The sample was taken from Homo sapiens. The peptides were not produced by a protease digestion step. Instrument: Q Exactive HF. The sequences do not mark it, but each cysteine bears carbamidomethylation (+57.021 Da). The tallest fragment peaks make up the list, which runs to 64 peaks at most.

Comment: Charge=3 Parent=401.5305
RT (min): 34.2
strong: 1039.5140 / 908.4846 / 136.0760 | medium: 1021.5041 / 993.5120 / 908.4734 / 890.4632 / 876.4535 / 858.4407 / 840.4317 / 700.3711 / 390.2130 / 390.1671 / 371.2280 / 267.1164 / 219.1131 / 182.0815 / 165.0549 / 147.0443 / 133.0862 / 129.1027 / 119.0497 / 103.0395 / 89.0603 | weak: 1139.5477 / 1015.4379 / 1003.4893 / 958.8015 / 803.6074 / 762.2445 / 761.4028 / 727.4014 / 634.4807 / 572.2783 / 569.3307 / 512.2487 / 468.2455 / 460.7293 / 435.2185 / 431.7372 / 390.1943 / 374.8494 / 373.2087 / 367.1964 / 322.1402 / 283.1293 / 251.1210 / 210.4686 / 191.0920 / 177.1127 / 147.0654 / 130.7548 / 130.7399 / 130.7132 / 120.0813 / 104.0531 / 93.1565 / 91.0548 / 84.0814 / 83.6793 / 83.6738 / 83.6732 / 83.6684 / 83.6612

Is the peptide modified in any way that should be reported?
No, nothing to report.

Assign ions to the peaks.
ion	m/z
y1	182.0815
y2	283.1293
y4	468.2455
y6	761.4028
y7	908.4734
y8	1039.5140
b7 2+	460.7293
b8	1021.5041
y3-H2O	322.1402
y7-H2O	890.4632
b8-H2O	1003.4893
a2	267.1164
a8	993.5120
MFR internal	435.2185
FRHK internal	569.3307
MFRH internal	572.2783
immonium K-NH3	84.0814
immonium M	104.0531
immonium F	120.0813
immonium Y	136.0760

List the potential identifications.
#1 YMFRHKGTY: 99%